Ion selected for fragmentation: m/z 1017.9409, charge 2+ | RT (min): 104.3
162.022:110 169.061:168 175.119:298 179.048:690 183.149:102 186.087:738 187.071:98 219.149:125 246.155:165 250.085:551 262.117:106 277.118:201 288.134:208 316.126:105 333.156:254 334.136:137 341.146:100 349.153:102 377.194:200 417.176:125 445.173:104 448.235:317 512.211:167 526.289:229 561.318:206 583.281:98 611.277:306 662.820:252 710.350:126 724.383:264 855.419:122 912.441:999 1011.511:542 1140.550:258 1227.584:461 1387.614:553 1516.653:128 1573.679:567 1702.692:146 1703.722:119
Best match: ANFQ[+0.9840]GEC[+57.0215]SEVGMYLAMAR
Confidence: moderate
Other contenders: AN[+0.9840]FQGEC[+57.0215]SEVGMYLAMAR [very low]
What each peak is under the best match:
- 169.061: b2-NH3
- 175.119: y1
- 186.087: b2
- 187.071: internal-Q[+0.9840]G
- 246.155: y2
- 262.117: internal-NF
- 277.118: internal-FQ[+0.9840]
- 316.126: b3-NH3
- 333.156: b3
- 377.194: y3
- 417.176: internal-EVGM
- 445.173: b4-NH3
- 448.235: y4
- 561.318: y5
- 724.383: y6
- 855.419: y7
- 912.441: y8
- 1011.511: y9
- 1140.550: y10
- 1227.584: y11
- 1387.614: y12
- 1516.653: y13
- 1573.679: y14

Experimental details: Recorded for this sample: organism: human gut metagenome; material: feces. Enzyme: trypsin. Acquisition was done on Q Exactive HF.